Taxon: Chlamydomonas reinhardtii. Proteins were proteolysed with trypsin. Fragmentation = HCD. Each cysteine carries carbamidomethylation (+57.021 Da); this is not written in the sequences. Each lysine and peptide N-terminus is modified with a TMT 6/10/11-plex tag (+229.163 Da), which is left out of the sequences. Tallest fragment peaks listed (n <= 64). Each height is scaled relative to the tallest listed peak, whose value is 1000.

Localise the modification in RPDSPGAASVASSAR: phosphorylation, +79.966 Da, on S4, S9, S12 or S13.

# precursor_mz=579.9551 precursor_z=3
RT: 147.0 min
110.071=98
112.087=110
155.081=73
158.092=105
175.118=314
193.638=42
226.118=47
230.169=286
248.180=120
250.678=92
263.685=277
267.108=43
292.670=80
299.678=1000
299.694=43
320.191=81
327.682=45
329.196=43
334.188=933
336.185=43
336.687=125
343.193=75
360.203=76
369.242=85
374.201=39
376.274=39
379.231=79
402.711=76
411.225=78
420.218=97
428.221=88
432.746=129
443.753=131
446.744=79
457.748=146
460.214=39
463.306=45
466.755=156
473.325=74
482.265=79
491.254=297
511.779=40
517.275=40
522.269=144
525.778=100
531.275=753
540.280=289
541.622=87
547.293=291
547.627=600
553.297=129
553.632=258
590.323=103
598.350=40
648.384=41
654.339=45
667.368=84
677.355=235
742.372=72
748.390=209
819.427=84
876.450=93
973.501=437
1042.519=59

Site assignment: S4 (RPDS[Phospho]PGAASVASSAR). It is S4, and not S9, that fits y7 at 677.355, y8 at 748.390 and y11 at 973.501. ion(s): y5 at 491.254, y7 at 677.355 and y11 at 973.501 | fits: S4 | does not fit: S12. The fragment evidence, y5 at 491.254, y7 at 677.355 and y11 at 973.501, agrees with S4 but not with S13.

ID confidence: near certain, 99%
What each peak is: 175.118 y1, 420.218 y4, 491.254 y5, 590.323 y6, 677.355 y7, 748.390 y8, 819.427 y9, 876.450 y10, 973.501 y11, 193.638 b1^2, 598.350 b3, 299.678 b3^2, 460.214 b6^2, 158.092 y1-NH3, 1042.519 y12-H3PO4, 667.368 b4-H3PO4, 334.188 b4-H3PO4^2, 411.225 b6-H3PO4^2, 446.744 b7-H3PO4^2, 482.265 b8-H3PO4^2, 525.778 b9-H3PO4^2, 547.293 parent-H3PO4^3, 155.081 internal-PG, 226.118 internal-PGA, 112.087 imm R-NH3, 230.169 cleaved tag